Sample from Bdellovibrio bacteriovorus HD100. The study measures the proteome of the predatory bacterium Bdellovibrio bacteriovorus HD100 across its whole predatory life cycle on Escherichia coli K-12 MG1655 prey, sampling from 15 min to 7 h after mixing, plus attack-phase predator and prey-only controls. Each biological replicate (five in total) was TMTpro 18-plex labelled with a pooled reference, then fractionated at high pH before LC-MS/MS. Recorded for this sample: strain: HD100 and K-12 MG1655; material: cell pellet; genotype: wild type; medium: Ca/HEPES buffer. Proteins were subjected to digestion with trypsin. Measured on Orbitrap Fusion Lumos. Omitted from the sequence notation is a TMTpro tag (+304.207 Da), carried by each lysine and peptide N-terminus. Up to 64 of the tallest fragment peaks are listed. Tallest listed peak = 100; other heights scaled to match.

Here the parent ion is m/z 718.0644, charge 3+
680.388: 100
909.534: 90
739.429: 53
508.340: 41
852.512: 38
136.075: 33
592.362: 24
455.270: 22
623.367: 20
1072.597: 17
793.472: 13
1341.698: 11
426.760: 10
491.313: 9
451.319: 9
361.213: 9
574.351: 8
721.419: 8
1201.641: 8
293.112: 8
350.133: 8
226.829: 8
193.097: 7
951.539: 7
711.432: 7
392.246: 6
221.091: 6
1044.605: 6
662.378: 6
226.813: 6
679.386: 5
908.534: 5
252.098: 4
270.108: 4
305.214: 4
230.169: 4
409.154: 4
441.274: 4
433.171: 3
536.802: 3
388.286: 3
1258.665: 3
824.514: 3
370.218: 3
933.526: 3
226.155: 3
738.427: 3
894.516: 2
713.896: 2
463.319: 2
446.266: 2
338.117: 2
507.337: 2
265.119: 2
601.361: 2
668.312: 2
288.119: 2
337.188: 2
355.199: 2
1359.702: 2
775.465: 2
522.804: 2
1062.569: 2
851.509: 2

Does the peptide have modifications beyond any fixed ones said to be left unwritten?
No, there is none to report.

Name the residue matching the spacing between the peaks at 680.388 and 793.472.
For a gap of 113.084, the match is leucine or isoleucine (L/I), with residue mass 113.084.

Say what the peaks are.
451.319 is y1 +K, 508.340 is y2 +G, 623.367 is y3 +D, 680.388 is y4 +G, 793.472 is y5 +I, 894.516 is y6 +T, 951.539 is y7 +G, 392.246 is b1 +S, 491.313 is b2 +V, 592.362 is b3 +T, 739.429 is b4 +F, 852.512 is b5 +L, 909.534 is b6 +G, 1072.597 is b7 +Y, 1201.641 is b8 +E, 1258.665 is b9 +G, 1359.702 is b10 +T, 662.378 is y4-H2O, 775.465 is y5-H2O, 933.526 is y7-H2O, 1062.569 is y8-H2O, 574.351 is b3-H2O, 721.419 is b4-H2O, 1341.698 is b10-H2O, 463.319 is a2, 711.432 is a4, 824.514 is a5, 1044.605 is a7, 193.097 is int(GY-CO), 221.091 is int(GY), 265.119 is int(YE-CO), 270.108 is int(EGT-H2O), 288.119 is int(EGT), 293.112 is int(YE), 350.133 is int(GYE), 136.075 is imm Y, 305.214 is cleaved tag

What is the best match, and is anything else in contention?
SVTFLGYEGTIGDGK
P(correct): 99%

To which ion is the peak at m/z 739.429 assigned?
The peak at m/z 739.429 belongs to b4, i.e. the first 4 residues (SVTF), charge 1+.